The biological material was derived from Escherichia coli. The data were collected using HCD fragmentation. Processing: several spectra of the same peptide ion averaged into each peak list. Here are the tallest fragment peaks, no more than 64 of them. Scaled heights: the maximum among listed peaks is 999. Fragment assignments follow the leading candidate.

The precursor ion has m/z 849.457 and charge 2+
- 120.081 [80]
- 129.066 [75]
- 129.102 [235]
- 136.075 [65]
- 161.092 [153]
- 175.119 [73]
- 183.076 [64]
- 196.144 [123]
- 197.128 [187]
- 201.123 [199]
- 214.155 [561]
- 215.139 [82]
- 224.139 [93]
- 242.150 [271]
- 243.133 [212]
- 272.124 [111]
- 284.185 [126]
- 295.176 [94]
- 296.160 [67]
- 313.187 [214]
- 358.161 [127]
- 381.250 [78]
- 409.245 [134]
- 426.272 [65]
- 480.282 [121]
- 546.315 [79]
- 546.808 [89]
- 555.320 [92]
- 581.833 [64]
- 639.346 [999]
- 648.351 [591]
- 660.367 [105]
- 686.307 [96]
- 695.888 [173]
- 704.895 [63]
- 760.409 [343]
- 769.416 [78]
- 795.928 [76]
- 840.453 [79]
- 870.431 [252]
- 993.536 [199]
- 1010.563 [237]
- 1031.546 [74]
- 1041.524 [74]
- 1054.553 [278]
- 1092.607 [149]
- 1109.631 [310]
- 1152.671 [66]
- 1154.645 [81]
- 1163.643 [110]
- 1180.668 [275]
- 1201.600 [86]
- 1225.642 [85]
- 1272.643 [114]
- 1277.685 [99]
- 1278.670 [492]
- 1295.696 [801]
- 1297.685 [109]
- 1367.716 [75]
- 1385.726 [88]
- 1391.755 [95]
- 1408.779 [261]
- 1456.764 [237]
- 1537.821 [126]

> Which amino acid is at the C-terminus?
A, that is, alanine.

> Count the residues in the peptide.
Peptide length = 16 residues.

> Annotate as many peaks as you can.
y2 +AA = 161.09, y11 = 1201.60, y12 +A = 1272.64, y13 +L = 1385.73, y14 +A = 1456.76, b2 +QI = 242.15, b3 +A = 313.19, b4 +L = 426.27, b9 = 1010.56, b10 +V = 1109.63, b10 2+ = 555.32, b11 +A = 1180.67, b12 +D = 1295.70, b12 2+ = 648.35, b13 +L = 1408.78, b13 2+ = 704.90, b14 +E = 1537.82, b14 2+ = 769.42, y3-H2O = 272.12, y13-H2O = 1367.72, b2-H2O = 224.14, b3-H2O = 295.18, b3-NH3 = 296.16, b4-NH3 = 409.25, b5-NH3 = 480.28, b9-NH3 = 993.54, b10-NH3 = 1092.61, b10-H2O 2+ = 546.32, b10-NH3 2+ = 546.81, b11-NH3 = 1163.64, b11-H2O 2+ = 581.83, b12-H2O = 1277.69, b12-NH3 = 1278.67, b12-H2O 2+ = 639.35, b13-NH3 = 1391.76, b13-H2O 2+ = 695.89, b14-H2O 2+ = 760.41, b15-H2O 2+ = 795.93, a2 = 214.16, a11 = 1152.67, parent-H2O 2+ = 840.45, internal LE-CO = 215.14, internal LE = 243.13, internal DLE = 358.16

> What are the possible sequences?
QIALALRDEVADLEAA, 0.99

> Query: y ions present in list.
y2, y11, y12, y13 and y14.

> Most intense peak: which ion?
For m/z 639.346, the assignment is b12-H2O 2+: the first 12 residues (QIALALRDEVAD), charge 2+ after loss of water.

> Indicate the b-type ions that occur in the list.
b2, b3, b4, b9, b10, b11, b12, b13 and b14.

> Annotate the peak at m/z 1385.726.
The signal at m/z 1385.726 corresponds to y13, namely the last 13 residues (LALRDEVADLEAA), charge 1+.